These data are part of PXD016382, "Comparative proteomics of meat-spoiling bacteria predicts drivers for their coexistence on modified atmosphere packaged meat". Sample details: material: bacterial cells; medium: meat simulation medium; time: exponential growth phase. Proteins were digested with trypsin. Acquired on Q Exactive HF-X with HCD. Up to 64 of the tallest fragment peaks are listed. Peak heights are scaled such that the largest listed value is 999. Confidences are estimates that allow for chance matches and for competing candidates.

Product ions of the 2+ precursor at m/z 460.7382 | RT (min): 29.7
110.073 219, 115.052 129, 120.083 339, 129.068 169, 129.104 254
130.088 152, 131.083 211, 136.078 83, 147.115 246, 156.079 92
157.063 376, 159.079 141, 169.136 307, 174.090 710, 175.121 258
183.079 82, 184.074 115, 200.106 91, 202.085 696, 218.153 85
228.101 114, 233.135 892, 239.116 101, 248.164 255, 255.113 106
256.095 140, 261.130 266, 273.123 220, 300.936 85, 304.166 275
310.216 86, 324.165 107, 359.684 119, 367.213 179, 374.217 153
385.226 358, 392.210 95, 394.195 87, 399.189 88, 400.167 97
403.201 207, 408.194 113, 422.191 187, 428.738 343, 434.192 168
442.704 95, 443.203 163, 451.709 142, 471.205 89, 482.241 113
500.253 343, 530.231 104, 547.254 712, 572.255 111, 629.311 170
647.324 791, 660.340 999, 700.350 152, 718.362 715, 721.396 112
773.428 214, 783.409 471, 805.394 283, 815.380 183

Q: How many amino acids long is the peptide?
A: Its length is 7 residues.

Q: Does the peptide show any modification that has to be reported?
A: Yes, it bears oxidation on M1.

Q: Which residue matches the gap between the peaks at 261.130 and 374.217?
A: Subtraction gives 113.087, which matches the residue mass of leucine or isoleucine (L/I) (113.084).

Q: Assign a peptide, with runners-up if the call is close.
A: M(+15.99)LINEER
How sure: 90%
Lower-ranked matches: n/a

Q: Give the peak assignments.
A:
- 175.121: y1 +R
- 304.166: y2 +E
- 547.254: y4 +NE
- 660.340: y5 +I
- 773.428: y6 +L
- 261.130: b2 +M(+15.99)L
- 374.217: b3 +I
- 530.231: y4-NH3
- 310.216: b3-CH4SO
- 233.135: a2
- 428.738: precursor-CH4SO^2